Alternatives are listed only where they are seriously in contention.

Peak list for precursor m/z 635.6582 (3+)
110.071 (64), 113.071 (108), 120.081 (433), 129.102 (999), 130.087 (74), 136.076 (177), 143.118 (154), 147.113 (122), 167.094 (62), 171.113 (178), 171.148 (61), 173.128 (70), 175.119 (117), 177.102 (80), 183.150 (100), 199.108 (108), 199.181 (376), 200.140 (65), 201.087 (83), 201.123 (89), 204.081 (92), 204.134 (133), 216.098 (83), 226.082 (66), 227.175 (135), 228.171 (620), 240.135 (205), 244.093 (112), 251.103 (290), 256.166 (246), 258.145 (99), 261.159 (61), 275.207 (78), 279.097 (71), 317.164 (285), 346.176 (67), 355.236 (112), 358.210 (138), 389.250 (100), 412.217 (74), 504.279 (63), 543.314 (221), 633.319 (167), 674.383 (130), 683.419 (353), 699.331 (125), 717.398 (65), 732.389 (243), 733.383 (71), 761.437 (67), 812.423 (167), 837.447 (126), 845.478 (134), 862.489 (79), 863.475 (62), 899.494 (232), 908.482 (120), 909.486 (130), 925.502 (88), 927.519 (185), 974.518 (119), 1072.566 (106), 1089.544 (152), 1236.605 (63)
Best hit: [+57.0215]-VVVAENFDEIVNDEKK
Probability correct: 70%
Peaks accounted for:
120.081: Imm-F
129.102: a1
130.087: y1-NH3
147.113: y1
228.171: a2
256.166: b2
275.207: y2
317.164: y5^2+
355.236: b3
633.319: y5
732.389: y6
845.478: y7
974.518: y8
1089.544: y9
1236.605: y10

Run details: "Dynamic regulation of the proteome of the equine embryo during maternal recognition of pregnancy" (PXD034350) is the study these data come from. Species: Equus caballus. Sample details: material: embryo (conceptus). Protein digestion was performed with trypsin. How were the spectra acquired? On Q Exactive HF, using HCD.